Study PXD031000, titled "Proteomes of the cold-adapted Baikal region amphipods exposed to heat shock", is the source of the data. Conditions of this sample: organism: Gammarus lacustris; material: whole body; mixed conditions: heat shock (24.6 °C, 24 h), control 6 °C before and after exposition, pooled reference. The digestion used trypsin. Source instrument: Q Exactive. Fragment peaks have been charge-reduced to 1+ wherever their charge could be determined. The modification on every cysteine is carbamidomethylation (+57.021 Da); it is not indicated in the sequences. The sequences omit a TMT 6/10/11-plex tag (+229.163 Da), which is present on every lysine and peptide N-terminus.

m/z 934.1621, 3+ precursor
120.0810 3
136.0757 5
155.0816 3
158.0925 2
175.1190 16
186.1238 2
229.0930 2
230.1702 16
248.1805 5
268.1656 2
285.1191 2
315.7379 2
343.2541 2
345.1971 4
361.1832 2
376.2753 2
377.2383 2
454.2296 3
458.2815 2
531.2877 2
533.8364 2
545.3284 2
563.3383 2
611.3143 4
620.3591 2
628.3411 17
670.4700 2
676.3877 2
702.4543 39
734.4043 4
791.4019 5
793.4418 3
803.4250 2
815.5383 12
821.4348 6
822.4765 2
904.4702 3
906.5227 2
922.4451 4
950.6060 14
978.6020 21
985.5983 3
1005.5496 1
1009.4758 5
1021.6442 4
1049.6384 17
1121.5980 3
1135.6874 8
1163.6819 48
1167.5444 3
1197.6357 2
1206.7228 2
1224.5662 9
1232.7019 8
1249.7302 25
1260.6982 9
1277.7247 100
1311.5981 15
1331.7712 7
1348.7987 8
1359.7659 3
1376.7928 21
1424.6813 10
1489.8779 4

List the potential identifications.
KDLYANNVLSGGSTMYPGIADR (confidence 98%)

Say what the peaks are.
m/z 136.0757: immonium Y
m/z 155.0816: int. PG
m/z 158.0925: y1-NH3
m/z 175.1190: y1
m/z 229.0930: int. NN
m/z 230.1702: intact tag
m/z 268.1656: int. PGI
m/z 361.1832: y3
m/z 454.2296: int. PGIAD
m/z 531.2877: y5
m/z 611.3143: y6-NH3
m/z 628.3411: y6
m/z 702.4543: b2
m/z 791.4019: y7
m/z 815.5383: b3
m/z 922.4451: y8
m/z 950.6060: a4
m/z 978.6020: b4
m/z 1021.6442: a5
m/z 1049.6384: b5
m/z 1135.6874: a6
m/z 1163.6819: b6
m/z 1167.5444: y11
m/z 1224.5662: y12
m/z 1249.7302: a7
m/z 1260.6982: b7-NH3
m/z 1277.7247: b7
m/z 1311.5981: y13
m/z 1348.7987: a8
m/z 1359.7659: b8-NH3
m/z 1376.7928: b8
m/z 1424.6813: y14
m/z 1489.8779: b9

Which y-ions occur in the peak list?
y1, y3, y5, y6, y7, y8, y11, y12, y13 and y14.

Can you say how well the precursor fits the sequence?
Expected m/z 934.1616; deviation +0.5 ppm.